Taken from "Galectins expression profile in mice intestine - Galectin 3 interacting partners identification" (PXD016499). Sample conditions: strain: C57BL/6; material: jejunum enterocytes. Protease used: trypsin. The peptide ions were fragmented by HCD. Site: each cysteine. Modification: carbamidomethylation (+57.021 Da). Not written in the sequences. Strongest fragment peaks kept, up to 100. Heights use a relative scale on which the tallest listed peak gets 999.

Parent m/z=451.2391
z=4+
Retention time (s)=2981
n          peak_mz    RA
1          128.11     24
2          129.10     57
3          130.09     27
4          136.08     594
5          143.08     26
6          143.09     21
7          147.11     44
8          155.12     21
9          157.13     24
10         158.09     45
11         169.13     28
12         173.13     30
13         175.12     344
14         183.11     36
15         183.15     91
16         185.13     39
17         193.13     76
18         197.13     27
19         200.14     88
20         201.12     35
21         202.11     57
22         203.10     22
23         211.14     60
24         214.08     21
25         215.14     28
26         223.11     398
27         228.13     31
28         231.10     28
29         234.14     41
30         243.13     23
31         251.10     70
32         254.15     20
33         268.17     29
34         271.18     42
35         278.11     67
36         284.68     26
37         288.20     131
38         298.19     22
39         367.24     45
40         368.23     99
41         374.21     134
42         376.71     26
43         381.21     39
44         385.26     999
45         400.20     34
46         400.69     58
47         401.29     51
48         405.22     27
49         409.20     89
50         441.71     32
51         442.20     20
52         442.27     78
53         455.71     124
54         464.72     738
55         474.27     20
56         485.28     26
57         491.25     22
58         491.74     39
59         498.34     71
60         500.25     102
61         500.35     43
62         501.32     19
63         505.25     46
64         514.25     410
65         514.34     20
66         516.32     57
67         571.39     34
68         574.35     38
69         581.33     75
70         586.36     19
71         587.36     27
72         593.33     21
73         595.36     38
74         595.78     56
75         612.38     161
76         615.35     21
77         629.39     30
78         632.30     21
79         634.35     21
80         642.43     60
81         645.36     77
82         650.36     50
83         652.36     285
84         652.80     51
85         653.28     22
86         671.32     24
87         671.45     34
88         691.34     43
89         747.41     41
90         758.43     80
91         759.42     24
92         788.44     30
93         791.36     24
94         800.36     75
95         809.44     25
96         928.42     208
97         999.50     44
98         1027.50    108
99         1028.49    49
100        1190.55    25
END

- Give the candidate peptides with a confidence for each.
  HTRFEEQVYNIPIR (prob. 0.99)

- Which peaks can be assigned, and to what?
  m/z 385.26: y3
m/z 464.72: b7^2+
m/z 136.08: Imm-Y
m/z 514.25: b8^2+
m/z 175.12: y1
m/z 928.42: b7
m/z 612.38: y5
m/z 288.20: y2
m/z 455.71: b7-18^2+
m/z 1027.50: b8
m/z 368.23: y3-17
m/z 183.15: int. IP-28
m/z 200.14: int. QV-28
m/z 193.13: y3^2+
m/z 800.36: b6
m/z 498.34: y4
m/z 278.11: int. YN
m/z 211.14: int. IP
m/z 400.69: b6^2+
m/z 595.78: b9^2+
m/z 652.80: b10^2+
m/z 505.25: b8-18^2+
m/z 367.24: y3-18
m/z 158.09: y1-17
m/z 999.50: a8
m/z 271.18: y2-17
m/z 595.36: y5-17
m/z 228.13: int. QV
m/z 405.22: int. TRF
m/z 1190.55: b9
m/z 671.32: b5